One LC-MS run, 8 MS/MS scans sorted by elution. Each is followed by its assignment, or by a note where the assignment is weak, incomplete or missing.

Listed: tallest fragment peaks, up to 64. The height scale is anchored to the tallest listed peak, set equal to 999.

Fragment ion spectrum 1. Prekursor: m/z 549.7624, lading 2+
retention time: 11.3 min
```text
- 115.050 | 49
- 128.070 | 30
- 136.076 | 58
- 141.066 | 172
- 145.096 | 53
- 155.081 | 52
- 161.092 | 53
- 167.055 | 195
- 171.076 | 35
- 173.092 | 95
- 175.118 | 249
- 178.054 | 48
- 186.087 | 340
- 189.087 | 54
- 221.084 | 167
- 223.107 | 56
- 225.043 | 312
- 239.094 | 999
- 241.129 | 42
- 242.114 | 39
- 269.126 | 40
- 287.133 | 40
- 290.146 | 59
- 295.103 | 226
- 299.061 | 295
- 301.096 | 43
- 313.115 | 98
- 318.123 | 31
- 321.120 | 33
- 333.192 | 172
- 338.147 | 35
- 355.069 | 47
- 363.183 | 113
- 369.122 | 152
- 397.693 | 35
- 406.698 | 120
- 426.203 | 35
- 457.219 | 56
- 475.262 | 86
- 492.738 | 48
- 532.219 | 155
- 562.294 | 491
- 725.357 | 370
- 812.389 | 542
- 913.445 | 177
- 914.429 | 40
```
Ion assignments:
mz,ion
115.050,b2
136.076,imm Y
145.096,internal-AT-CO
155.081,internal-AT-H2O
161.092,internal-TS-CO
171.076,internal-TS-H2O
173.092,internal-AT
175.118,y1
186.087,b3
189.087,internal-TS
269.126,b4-H2O
287.133,b4
290.146,y2
363.183,y5²⁺
397.693,y6-H2O²⁺
406.698,y6²⁺
457.219,y7²⁺
475.262,y3
492.738,y8²⁺
562.294,y4
725.357,y5
812.389,y6
913.445,y7
Possible sequences: {"GGATSYSK[+57.0215]DR": "likely"}

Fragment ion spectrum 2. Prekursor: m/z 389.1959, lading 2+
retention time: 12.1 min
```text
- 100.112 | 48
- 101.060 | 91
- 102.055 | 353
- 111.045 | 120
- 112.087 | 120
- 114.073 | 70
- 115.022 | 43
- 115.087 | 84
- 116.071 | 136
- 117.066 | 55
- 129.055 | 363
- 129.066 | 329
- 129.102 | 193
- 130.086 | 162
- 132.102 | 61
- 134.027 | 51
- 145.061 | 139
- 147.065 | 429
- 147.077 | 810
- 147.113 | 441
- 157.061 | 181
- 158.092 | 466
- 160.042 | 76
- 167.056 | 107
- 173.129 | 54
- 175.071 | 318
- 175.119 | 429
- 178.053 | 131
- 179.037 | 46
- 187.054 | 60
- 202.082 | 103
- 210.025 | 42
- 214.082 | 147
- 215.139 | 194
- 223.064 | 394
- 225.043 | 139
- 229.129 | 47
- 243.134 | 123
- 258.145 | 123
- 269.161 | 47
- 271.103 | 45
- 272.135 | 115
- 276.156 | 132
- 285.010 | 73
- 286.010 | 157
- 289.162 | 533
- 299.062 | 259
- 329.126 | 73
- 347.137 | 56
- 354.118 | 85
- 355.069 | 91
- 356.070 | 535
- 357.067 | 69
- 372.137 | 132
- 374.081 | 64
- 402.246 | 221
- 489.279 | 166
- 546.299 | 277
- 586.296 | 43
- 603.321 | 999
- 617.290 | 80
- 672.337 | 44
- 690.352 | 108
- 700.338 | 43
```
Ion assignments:
mz,ion
112.087,imm R-NH3
117.066,internal-SG-CO
145.061,internal-SG
147.077,a2
157.061,b2-H2O
158.092,y1-NH3
175.071,b2
175.119,y1
202.082,internal-SGG
214.082,b3-H2O
258.145,internal-GSI
271.103,b4-H2O
272.135,y3-NH3
289.162,y3
402.246,y4
489.279,y5
546.299,y6
586.296,y7-NH3
603.321,y7
672.337,y8-H2O
690.352,y8
Possible sequences: {"SSGGSIGGR": "near certain"}
Monoisotopic mass: 776.3777 Da; Share of listed intensity explained: 46%

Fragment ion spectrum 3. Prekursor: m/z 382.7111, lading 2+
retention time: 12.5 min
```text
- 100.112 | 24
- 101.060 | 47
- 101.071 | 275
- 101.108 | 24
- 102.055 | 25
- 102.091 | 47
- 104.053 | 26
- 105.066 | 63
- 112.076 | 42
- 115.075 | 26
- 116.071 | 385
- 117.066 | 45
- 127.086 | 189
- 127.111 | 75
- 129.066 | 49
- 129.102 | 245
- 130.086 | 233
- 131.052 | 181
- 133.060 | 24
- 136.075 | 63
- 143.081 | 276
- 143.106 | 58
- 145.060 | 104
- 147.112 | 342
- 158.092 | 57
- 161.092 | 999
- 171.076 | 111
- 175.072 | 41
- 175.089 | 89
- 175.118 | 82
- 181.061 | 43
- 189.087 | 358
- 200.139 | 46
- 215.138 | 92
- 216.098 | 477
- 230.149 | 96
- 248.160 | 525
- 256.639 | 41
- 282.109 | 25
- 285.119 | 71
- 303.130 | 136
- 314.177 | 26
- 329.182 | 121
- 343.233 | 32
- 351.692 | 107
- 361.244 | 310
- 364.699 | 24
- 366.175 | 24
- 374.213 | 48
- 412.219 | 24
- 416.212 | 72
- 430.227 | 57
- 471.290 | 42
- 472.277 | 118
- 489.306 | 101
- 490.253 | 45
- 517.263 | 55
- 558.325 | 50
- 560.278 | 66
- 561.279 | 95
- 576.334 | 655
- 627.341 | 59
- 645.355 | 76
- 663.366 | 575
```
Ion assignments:
mz,ion
101.071,imm Q
101.108,imm K
129.102,y1-H2O
130.086,y1-NH3
147.112,y1
161.092,a2
171.076,b2-H2O
175.072,internal-SS
189.087,b2
215.138,internal-LT
216.098,internal-SQ
230.149,y2-H2O
248.160,y2
285.119,internal-SSQ-H2O
303.130,internal-SSQ
329.182,internal-SQL
343.233,y3-H2O
361.244,y3
416.212,internal-SSQL
430.227,internal-SQLT
471.290,y4-H2O
472.277,y4-NH3
489.306,y4
517.263,b5
558.325,y5-H2O
576.334,y5
645.355,y6-H2O
663.366,y6
Possible sequences: {"TSSQLTK": "near certain"}
Monoisotopic mass: 763.4076 Da; Share of listed intensity explained: 70%

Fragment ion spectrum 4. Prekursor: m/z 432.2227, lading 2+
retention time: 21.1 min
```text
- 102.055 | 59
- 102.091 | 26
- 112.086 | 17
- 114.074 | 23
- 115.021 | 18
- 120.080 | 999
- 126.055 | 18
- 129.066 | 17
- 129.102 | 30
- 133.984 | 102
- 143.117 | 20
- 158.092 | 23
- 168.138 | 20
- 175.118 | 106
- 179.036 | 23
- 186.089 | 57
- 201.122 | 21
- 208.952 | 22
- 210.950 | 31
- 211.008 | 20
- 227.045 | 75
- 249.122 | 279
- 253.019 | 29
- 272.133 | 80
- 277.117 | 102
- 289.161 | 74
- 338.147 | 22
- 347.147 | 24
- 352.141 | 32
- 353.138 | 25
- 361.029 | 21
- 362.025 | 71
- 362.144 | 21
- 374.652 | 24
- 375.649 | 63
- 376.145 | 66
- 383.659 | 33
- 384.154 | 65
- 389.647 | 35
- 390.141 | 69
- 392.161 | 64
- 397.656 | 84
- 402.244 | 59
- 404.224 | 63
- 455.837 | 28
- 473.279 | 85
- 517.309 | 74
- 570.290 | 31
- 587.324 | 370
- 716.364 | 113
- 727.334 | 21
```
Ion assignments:
mz,ion
102.055,imm E
112.086,imm R-NH3
120.080,imm F
158.092,y1-NH3
175.118,y1
249.122,a2
272.133,y2-NH3
277.117,b2
289.161,y2
402.244,y3
473.279,y4
570.290,y5-NH3
587.324,y5
716.364,y6
Possible sequences: {"FENAINR": "near certain"}
Monoisotopic mass: 862.4297 Da; Share of listed intensity explained: 62%

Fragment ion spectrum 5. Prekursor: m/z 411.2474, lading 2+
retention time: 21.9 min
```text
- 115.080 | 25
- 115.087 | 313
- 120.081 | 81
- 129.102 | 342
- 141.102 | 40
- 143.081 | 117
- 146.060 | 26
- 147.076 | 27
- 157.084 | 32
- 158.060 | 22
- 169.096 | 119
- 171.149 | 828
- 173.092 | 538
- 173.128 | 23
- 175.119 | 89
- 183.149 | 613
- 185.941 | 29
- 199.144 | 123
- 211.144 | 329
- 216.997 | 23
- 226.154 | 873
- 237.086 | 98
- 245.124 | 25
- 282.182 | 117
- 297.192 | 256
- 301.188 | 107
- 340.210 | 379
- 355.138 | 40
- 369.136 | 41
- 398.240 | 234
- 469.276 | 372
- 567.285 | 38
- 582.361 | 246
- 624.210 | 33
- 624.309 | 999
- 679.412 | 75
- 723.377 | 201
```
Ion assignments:
mz,ion
115.087,a2
143.081,b2
173.092,y2
282.182,internal-APL
297.192,internal-APK
301.188,y3
340.210,y7²⁺
398.240,y4
469.276,y5
582.361,y6
679.412,y7
Possible sequences: {"AAPLAPKPG": "near certain"}
Monoisotopic mass: 820.4807 Da; Share of listed intensity explained: 35%

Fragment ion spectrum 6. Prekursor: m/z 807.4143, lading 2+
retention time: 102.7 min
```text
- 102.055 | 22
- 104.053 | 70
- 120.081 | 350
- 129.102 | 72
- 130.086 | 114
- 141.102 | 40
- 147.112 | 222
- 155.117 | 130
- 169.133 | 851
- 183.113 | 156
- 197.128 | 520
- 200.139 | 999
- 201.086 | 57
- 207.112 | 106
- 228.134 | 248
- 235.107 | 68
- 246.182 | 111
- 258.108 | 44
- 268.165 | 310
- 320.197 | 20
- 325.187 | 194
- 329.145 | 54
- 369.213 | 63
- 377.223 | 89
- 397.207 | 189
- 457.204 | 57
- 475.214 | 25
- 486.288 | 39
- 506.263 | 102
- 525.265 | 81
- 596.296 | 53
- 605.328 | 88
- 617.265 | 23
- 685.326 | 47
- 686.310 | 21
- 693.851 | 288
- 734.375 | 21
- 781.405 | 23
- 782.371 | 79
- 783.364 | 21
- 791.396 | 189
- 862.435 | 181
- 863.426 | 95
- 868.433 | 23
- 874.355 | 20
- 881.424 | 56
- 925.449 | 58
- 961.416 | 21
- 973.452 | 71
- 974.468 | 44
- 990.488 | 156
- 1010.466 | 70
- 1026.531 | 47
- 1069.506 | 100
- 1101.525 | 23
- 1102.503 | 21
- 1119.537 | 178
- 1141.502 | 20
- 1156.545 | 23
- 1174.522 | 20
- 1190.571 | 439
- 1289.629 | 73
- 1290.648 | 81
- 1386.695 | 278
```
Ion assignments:
mz,ion
102.055,imm E
104.053,imm M
129.102,y1-H2O
130.086,y1-NH3
147.112,y1
169.133,internal-PV-CO
197.128,internal-PV
200.139,a2
201.086,internal-AE
228.134,b2
246.182,y2
258.108,internal-EQ
268.165,internal-PVA
325.187,b3
329.145,internal-AEQ
377.223,y3
397.207,internal-PVAE
506.263,y4
525.265,internal-PVAEQ
605.328,y5
693.851,y13²⁺
734.375,y6
791.396,y7
862.435,y8
863.426,b9-NH3
990.488,y9
1101.525,y10-H2O
1102.503,y10-NH3
1119.537,y10
1190.571,y11
1289.629,y12
1386.695,y13
Possible sequences: {"NLPVAEQAGQ[+0.9840]VEMVK": "near certain"}
Monoisotopic mass: 1612.8131 Da; Share of listed intensity explained: 76%

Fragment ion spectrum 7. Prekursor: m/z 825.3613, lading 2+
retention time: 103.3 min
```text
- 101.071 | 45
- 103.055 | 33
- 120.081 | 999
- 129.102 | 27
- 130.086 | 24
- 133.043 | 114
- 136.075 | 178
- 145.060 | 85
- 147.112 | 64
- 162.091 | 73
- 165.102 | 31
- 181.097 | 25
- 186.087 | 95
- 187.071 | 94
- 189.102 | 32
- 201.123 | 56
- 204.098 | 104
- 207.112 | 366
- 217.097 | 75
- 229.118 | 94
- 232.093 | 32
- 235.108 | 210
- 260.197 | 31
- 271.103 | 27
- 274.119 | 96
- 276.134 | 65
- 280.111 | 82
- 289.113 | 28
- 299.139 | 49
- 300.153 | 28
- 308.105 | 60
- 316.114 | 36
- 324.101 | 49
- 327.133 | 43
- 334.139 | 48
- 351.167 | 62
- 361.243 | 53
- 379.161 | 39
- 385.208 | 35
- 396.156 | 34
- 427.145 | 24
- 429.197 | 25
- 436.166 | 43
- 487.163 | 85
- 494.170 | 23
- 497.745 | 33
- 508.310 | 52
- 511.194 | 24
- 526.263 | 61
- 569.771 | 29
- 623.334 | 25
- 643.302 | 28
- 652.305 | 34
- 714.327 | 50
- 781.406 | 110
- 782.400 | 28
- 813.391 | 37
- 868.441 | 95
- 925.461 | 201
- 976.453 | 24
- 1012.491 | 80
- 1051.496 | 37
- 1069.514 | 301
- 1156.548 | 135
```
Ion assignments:
mz,ion
101.071,imm Q
120.081,imm F
133.043,imm C(cam)
136.075,imm Y
186.087,y2-H2O
187.071,y2-NH3
201.123,a2
204.098,y2
229.118,b2
300.153,b3
316.114,internal-AED
334.139,y3-NH3
351.167,y3
385.208,internal-DLGV
429.197,b4
436.166,internal-C[+57.0215]FQ
487.163,internal-YYC[+57.0215]
494.170,y4-NH3
511.194,y4
714.327,b7
813.391,b8
976.453,b9
Possible sequences: {"VEAEDLGVYYC[+57.0215]FQG": "near certain"}
Monoisotopic mass: 1648.7079 Da; Share of listed intensity explained: 43%

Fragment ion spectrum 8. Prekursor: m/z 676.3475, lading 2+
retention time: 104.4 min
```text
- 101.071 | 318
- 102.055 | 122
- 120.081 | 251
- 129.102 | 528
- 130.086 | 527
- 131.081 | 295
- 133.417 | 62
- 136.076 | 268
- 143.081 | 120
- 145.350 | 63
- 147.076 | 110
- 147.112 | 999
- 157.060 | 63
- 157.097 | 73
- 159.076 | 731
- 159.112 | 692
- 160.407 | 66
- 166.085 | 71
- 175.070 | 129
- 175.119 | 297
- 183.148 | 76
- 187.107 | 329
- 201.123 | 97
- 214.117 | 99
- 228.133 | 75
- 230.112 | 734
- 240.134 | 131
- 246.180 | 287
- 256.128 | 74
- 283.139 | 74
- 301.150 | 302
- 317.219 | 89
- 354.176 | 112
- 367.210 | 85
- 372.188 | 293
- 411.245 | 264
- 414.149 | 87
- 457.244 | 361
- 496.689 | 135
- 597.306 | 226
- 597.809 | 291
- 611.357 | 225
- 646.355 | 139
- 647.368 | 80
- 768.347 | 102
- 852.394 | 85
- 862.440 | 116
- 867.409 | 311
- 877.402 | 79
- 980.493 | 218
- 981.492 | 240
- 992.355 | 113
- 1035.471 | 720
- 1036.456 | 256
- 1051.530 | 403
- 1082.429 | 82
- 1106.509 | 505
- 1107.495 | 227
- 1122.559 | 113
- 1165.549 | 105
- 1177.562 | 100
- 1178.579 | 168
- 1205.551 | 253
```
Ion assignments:
mz,ion
129.102,y1-H2O
130.086,y1-NH3
131.081,a2
143.081,internal-AA
147.112,y1
159.076,b2
214.117,internal-AAA
230.112,b3
246.180,y2
283.139,b4-H2O
301.150,b4
317.219,y3
354.176,b5-H2O
372.188,b5
597.306,y13²⁺
597.809,y13²⁺ isotope
768.347,y8
867.409,y9
980.493,y10
981.492,y10 isotope
1035.471,b12
1051.530,y11
1106.509,b13
1122.559,y12
Possible sequences: {"SAAAALVDAGADAVK with a sodium ion in place of a proton (+21.982 Da) (unlocalised)": "very likely"}

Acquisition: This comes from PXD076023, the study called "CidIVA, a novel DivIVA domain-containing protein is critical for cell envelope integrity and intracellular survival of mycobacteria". The study examines the function of DivIVA-domain proteins of Mycobacterium smegmatis, here the interaction partners of Msm5083 in lipid biogenesis. Anti-FLAG immunoprecipitates from a strain expressing 3XFLAG-tagged Msm5083 and from a control strain carrying the empty 3XFLAG vector, both grown 12 h, were compared in four biological replicates each. Recorded for this sample: organism: Mycobacterium smegmatis; material: cell lysate immunoprecipitate; treatment: anti-FLAG pull-down; time: 12 h growth. Protein cleavage by trypsin. How were the spectra acquired? On orbitrap, using HCD.